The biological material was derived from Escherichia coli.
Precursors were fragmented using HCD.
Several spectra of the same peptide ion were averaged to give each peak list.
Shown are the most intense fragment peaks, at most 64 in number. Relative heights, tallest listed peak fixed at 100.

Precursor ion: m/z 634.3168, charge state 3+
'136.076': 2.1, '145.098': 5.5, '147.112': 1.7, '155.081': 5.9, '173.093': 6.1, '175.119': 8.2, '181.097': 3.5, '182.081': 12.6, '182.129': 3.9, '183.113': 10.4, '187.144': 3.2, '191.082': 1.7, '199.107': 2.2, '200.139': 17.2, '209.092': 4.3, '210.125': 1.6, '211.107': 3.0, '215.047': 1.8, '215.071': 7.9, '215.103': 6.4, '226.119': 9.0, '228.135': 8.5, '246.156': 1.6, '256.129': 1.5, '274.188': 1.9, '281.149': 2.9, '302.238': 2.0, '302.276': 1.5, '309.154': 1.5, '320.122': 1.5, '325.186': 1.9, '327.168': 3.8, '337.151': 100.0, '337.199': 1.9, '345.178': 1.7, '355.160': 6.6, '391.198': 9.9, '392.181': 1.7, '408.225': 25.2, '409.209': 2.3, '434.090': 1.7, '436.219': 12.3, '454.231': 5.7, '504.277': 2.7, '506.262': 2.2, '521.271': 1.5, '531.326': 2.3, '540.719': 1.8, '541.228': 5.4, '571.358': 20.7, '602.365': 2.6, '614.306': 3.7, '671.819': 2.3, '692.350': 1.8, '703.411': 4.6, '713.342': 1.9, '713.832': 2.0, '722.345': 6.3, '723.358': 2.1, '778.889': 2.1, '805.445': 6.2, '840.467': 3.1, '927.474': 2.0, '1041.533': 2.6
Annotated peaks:
y(1): 175.119
y(2): 246.156
y(5): 531.326
y(6): 602.365
y(7): 703.411
y(8): 840.467
y(10): 1041.533
y(10)++: 521.271
y(12)++: 614.306
y(13)++: 671.819
y(14)++: 722.345
y(15)++: 778.889
b(2): 173.093
b(4): 345.178
y(14)-NH3++: 713.832
b(2)-H2O: 155.081
b(3)-H2O: 226.119
b(4)-H2O: 327.168
b(8)-H2O: 713.342
a(2): 145.098
Ranked matches:
1. ATATITDGENSHTATALAR (prob. 99%)
PTMs: none | Elemental formula: C77H129N25O31 | Calculated mass: 1899.9286 Da | Matched intensity: 19% | Residues the ladder does not order: A1-T2, A3-T4, G8-E9, N10-S11, T15-L17